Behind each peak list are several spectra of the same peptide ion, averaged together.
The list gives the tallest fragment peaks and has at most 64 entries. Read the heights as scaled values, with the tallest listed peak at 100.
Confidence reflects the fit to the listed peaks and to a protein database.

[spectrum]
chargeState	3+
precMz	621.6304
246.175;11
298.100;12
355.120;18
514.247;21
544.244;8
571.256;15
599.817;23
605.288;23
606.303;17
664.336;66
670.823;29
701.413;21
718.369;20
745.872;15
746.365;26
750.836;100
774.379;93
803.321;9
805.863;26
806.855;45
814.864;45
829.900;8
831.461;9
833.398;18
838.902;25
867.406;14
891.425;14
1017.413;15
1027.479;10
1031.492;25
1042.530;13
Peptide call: EGEGYERPN(+0.98)EGAVVEVK, 99%
Modified residues: deamidation on N9
Molecular formula: C79H123N21O31
Calculated monoisotopic mass: 1861.8694 Da
Cleavages seen: 9 of 16
Order taken from the database: P8-E10, G11-E15, V16-K17
Ion assignments: 774.379 = y(14)^2; 664.336 = y(12)^2; 746.365 = y(13)^2+i; 838.902 = y(15)^2; 599.817 = y(11)^2; 701.413 = y(7); 355.120 = b(4)-H2O; 745.872 = y(13)^2; 867.406 = y(16)^2; 1042.530 = y(10); 298.100 = b(3)-H2O; 246.175 = y(2); 803.321 = b(7)-H2O; 829.900 = y(15)-H2O^2

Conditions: Organism of origin: Zea mays. Fragmentation was done with CID.